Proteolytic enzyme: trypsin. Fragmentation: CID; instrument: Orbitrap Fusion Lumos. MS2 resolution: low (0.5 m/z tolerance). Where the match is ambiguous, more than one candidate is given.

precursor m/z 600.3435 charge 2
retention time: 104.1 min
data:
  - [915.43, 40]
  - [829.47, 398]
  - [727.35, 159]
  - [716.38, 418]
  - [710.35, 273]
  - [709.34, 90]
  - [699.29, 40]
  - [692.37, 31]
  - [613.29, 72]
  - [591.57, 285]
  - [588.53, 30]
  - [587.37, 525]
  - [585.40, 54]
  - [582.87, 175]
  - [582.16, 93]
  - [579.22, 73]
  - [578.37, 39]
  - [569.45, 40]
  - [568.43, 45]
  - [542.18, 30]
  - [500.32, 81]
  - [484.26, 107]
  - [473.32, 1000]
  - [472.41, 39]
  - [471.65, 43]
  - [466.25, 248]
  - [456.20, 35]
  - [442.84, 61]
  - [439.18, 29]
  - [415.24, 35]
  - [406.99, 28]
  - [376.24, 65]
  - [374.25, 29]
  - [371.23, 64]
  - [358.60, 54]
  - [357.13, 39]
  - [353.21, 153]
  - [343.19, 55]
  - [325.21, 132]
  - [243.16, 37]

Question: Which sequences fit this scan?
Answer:
1. (tmt)-ELDEIPVR (confidence 0.95)

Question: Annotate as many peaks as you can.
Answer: y3-H2O 353.21, y3 371.23, y4 484.26, b3 587.37, b3 M+1 588.53, precursor-H2O²⁺ 591.57, y5 613.29, y6-H2O 710.35, b4 716.38, b5 829.47

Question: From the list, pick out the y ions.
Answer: y3, y4 and y5.

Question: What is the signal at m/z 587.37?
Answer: What appears at m/z 587.37 is b3, namely the first 3 residues (ELD), charge 1+.

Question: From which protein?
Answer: Synaptonemal complex protein 2 (Sycp2, O70608), residues 770 to 777.

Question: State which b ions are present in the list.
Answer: b3, b4 and b5.